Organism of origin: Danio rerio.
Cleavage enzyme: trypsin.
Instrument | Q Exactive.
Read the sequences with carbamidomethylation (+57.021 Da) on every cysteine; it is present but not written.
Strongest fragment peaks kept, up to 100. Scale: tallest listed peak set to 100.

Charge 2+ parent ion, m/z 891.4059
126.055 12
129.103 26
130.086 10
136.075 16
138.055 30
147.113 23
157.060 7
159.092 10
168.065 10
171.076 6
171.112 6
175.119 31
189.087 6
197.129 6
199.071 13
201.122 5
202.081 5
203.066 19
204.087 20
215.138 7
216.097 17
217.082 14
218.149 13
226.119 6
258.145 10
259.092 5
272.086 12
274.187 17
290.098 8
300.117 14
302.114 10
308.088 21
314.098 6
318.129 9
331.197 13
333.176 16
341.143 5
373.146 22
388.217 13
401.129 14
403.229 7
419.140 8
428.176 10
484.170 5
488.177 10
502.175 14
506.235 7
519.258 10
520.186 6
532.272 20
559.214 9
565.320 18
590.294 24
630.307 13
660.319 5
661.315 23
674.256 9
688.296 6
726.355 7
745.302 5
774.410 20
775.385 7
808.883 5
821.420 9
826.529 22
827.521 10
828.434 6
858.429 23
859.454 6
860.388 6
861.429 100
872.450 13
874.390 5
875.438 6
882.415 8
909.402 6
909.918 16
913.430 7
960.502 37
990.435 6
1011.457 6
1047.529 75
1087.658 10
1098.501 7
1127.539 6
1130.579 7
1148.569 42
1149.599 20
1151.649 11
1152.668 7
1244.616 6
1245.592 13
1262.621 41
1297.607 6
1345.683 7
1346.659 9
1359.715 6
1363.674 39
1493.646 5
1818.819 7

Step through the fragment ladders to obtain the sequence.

With a charge of 2+, the precursor at m/z 891.4059 amounts to 1780.797 Da as a neutral molecule.

In the y series, reading runs from the C-terminus and begins at water plus a proton (19.018):
y1 175.119: +156.101 = R
y2 274.187: +99.068 = V
y3 403.229: +129.042 = E
y4 532.272: +129.043 = E
y5 661.315: +129.043 = E
y7 861.429: +200.114 = a gap that fits L/I + S, or T + V (order open)
y8 960.502: +99.073 = V
y9 1047.529: +87.027 = S
y10 1148.569: +101.040 = T
y11 1262.621: +114.052 = N
y12 1363.674: +101.053 = T
Delta (MH+ - last y): 418.13 = a stretch that the mass alone does not identify

Take a proton (1.007) as the start and read the b series from the N-terminus:
b2 203.066: +202.059 = a gap that fits A + M, or D + S (order open)
b3 290.098: +87.032 = S
b4 419.140: +129.042 = E
b5 520.186: +101.046 = T

These steps get as far as <202.059>SETNTSV<200.114>EEEVR, leaving the gaps open.

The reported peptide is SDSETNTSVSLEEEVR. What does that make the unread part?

SD accounts for the 202.059 gap (calc. 202.059).
SL accounts for the 200.114 gap (calc. 200.116).
Calculated mass 1780.796 Da; observed 1780.797 Da.

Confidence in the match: almost certain
Peak identities:
  171.076 internal TS-H2O
  175.119 y1
  189.087 internal TS
  199.071 internal SE-H2O
  201.122 internal SL
  203.066 b2
  216.097 internal TN
  217.082 internal SE
  259.092 internal EE
  272.086 b3-H2O
  274.187 y2
  290.098 b3
  300.117 internal SET-H2O
  318.129 internal SET
  401.129 b4-H2O
  403.229 y3
  419.140 b4
  502.175 b5-H2O
  520.186 b5
  532.272 y4
  661.315 y5
  861.429 y7
  960.502 y8
  1047.529 y9
  1148.569 y10
  1244.616 y11-H2O
  1245.592 y11-NH3
  1262.621 y11
  1363.674 y12